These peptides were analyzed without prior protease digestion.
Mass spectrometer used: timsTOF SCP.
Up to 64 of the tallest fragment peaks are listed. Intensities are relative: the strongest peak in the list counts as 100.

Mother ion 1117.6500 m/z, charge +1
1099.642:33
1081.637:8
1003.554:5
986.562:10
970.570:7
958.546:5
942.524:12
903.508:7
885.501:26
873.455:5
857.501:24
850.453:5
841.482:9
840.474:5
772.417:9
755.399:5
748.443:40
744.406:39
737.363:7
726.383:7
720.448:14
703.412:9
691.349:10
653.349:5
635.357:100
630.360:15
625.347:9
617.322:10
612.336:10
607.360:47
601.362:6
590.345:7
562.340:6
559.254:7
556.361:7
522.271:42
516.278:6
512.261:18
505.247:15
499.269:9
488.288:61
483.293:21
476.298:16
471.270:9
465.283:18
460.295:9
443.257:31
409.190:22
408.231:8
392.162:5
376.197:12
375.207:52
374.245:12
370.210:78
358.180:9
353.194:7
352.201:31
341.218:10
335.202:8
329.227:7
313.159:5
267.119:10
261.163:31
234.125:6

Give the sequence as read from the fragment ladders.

The precursor sits at m/z 1117.6500 with charge 1+, so the neutral mass is 1116.643 Da.

y ladder (C-terminus first), start = water + proton (19.018):
y? 370.210: +351.192 = residues left unassigned
y? 483.293: +113.083 = L/I
y? 630.360: +147.067 = F
y? 744.406: +114.046 = N
y? 857.501: +113.095 = L/I
y? 970.570: +113.069 = L/I
From the last y ion to the intact peptide (MH+): 147.08 = F

b ladder (N-terminus first), start = proton (1.007):
b2 261.163: +260.156 = a gap, perhaps F + L/I
b3 374.245: +113.082 = L/I
b4 488.288: +114.043 = N
b5 635.357: +147.069 = F
b6 748.443: +113.086 = L/I
b7 885.501: +137.058 = H
Gap from the last b ion to MH+ - H2O: 214.14 = a gap, perhaps L/I + T

Putting the steps together: FLLNFLH{214.14}. This is not a full sequence. Any L could be I.

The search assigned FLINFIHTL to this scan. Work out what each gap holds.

TL accounts for the 214.14 gap (calc. 214.132).
Whole peptide: calculated 1116.633 Da, measured 1116.643.

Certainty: near certain
Marked peaks: {"b_2": 261.163, "int(LIN)": 341.218, "y_3-18": 352.201, "y_3": 370.210, "b_3": 374.245, "int(INF)": 375.207, "a_4": 460.295, "y_4-18": 465.283, "y_4": 483.293, "b_4": 488.288, "int(FIHT)": 499.269, "int(NFIH)": 512.261, "a_5": 607.360, "y_5": 630.360, "b_5": 635.357, "a_6": 720.448, "y_6": 744.406, "b_6": 748.443, "y_7-17": 840.474, "y_7": 857.501, "b_7": 885.501, "y_8": 970.570, "precursor-18": 1099.642}